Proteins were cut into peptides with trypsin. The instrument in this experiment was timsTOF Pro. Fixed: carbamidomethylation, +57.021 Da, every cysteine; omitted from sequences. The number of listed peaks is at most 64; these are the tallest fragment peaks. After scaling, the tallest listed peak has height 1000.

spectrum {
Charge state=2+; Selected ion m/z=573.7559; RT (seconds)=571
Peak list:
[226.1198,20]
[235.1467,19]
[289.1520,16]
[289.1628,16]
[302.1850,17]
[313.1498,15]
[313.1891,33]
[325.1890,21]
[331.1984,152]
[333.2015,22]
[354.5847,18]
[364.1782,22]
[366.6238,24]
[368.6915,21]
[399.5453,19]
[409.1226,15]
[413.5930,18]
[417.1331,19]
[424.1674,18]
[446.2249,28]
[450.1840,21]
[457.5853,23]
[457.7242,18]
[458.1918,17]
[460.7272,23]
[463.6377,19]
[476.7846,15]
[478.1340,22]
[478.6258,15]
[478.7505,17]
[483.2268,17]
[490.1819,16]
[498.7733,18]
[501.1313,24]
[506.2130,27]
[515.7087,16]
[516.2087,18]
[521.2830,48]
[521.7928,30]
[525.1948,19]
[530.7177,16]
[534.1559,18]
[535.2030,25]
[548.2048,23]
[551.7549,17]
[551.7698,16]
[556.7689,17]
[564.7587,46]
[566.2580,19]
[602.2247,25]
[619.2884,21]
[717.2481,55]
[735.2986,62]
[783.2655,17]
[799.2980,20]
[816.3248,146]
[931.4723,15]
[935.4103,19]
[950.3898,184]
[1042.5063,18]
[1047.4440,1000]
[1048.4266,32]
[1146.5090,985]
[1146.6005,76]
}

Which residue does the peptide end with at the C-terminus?
Lysine, written K.

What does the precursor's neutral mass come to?
Take the m/z, subtract 1.00728, multiply what remains by 2, and you get 1145.497 Da.

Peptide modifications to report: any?
None.

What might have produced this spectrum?
1. VPSQCEDPSK | 99%

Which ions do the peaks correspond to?
int PSQ at 313.15, y3-H2O+ at 313.19, y3+ at 331.20, y4+ at 446.22, y9-NH3++ at 515.71, y9-NH3++ M+1 at 516.21, precursor-H2O++ at 564.76, int PSQCE at 602.22, int PSQCED at 717.25, y6+ at 735.30, b7-NH3+ at 799.30, b7+ at 816.32, y8+ at 950.39, y9+ at 1047.44, precursor+ at 1146.51

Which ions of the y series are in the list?
y3, y4, y6, y8 and y9.